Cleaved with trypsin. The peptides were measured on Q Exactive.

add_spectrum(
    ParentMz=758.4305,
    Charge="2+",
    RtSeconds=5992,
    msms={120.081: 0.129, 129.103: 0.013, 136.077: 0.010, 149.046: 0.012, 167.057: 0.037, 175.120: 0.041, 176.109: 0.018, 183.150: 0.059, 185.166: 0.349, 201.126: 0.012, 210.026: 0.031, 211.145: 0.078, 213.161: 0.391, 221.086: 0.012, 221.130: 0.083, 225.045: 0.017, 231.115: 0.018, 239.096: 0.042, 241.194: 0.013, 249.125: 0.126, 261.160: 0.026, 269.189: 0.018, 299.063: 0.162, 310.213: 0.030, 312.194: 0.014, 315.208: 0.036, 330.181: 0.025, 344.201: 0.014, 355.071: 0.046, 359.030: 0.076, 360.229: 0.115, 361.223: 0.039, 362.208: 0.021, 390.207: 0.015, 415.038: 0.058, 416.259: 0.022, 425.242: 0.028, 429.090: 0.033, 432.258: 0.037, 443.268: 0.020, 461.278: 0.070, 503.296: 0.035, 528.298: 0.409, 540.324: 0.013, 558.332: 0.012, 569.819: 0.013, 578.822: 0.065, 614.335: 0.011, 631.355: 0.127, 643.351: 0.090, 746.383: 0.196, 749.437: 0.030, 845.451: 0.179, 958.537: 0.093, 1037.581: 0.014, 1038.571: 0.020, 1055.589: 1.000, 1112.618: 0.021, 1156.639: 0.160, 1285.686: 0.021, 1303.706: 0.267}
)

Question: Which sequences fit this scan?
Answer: VIFTPLVDQAASVR (0.99)

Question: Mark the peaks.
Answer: 175.12: y1 +R; 361.22: y3 +SV; 432.26: y4 +A; 503.30: y5 +A; 631.36: y6 +Q; 746.38: y7 +D; 845.45: y8 +V; 958.54: y9 +L; 1055.59: y10 +P; 528.30: y10²⁺; 1156.64: y11 +T; 578.82: y11²⁺; 1303.71: y12 +F; 213.16: b2 +VI; 360.23: b3 +F; 461.28: b4 +T; 558.33: b5 +P; 614.34: y6-NH3; 1037.58: y10-H2O; 1038.57: y10-NH3; 569.82: y11-H2O²⁺; 1285.69: y12-H2O; 643.35: y12-H2O²⁺; 443.27: b4-H2O; 540.32: b5-H2O; 185.17: a2; 183.15: internal PL-CO; 211.15: internal PL; 221.13: internal FT-CO; 231.12: internal FT-H2O; 249.13: internal FT; 261.16: internal IF; 310.21: internal PLV; 312.19: internal TPL; 344.20: internal IFT-H2O; 362.21: internal IFT; 425.24: internal PLVD; 120.08: imm F

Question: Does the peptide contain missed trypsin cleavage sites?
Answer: Missed sites: 0.

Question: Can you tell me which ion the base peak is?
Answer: Ion y10 is the peak at m/z 1055.589: the last 10 residues (PLVDQAASVR), charge 1+.